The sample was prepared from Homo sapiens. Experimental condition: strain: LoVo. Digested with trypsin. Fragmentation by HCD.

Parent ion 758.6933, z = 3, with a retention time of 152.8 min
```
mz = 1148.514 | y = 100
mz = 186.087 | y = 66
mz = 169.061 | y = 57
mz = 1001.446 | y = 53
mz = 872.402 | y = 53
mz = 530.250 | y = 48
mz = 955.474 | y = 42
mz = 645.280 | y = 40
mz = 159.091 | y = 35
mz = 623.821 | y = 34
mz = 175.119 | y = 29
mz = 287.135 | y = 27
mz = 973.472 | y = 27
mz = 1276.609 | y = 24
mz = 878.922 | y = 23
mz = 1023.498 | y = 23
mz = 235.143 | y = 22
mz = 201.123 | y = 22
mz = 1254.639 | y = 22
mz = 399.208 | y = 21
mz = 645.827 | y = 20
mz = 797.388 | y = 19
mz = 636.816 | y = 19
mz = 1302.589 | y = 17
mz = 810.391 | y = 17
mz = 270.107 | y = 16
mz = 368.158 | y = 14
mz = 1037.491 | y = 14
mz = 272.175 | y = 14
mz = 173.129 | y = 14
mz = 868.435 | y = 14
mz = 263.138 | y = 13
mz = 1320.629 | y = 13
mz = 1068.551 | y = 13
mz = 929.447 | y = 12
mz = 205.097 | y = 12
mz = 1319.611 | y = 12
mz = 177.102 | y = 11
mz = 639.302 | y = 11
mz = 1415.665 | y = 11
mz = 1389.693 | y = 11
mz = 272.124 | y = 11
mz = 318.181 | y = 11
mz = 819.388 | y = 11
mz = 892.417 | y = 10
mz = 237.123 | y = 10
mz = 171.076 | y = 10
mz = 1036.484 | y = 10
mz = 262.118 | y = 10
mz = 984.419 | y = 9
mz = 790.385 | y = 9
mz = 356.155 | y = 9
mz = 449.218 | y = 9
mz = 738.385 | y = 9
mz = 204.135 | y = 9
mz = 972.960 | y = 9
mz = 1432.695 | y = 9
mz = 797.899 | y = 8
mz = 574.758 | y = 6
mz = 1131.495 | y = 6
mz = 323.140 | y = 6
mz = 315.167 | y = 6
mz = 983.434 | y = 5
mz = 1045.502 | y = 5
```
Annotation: y1 +R at 175.119 | y3 +SH at 399.208 | y4 +M at 530.250 | y5 +D at 645.280 | y5++ at 323.140 | y7 +NL at 872.402 | y8 +E at 1001.446 | y9 +F at 1148.514 | y9++ at 574.758 | y10 +K at 1276.609 | y11 +L at 1389.693 | y13++ +GF at 797.388 | y14++ +Y at 878.922 | y15++ +T at 929.447 | y16++ +S at 972.960 | y17++ +T at 1023.498 | y8-H2O at 983.434 | y8-NH3 at 984.419 | y9-NH3 at 1131.495 | internal GFL at 318.181 | internal YGF at 368.158
Call: [+43.0058]-GQTSTYGFLKFENLDMSHR
Estimated confidence: near certain
Mods: carbamylation on the N-terminus
Matched intensity: 41%
Protein: RNA-binding protein 15 (RBM15, Q96T37)
Residues: 411-429
Order taken from the database: G1-Q2, G7-F8, N13-L14, S17-H18